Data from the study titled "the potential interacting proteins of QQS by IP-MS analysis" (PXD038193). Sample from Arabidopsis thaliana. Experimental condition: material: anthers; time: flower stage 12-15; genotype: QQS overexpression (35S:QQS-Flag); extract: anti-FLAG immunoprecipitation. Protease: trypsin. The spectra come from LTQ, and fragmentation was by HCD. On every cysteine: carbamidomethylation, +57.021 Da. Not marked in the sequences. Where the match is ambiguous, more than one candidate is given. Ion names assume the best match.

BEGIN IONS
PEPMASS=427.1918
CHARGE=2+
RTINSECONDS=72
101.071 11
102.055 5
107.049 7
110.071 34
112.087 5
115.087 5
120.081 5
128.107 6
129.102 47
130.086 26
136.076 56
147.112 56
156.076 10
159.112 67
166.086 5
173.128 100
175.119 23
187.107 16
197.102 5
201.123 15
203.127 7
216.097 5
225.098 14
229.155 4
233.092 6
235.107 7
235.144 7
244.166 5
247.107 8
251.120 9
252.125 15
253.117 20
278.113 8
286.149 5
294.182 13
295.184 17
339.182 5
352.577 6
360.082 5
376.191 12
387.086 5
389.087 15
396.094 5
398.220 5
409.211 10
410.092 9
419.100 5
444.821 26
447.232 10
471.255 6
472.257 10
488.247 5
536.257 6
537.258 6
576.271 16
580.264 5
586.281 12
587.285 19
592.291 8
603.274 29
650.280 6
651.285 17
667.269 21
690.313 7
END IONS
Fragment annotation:
  102.055 immonium E
  112.087 immonium R-NH3
  136.076 immonium Y
  175.119 y1
  278.113 b2
  376.191 y4
  447.232 y5
  576.271 y6
  690.313 y7
Match: YNEASGGR
Confidence: 0.80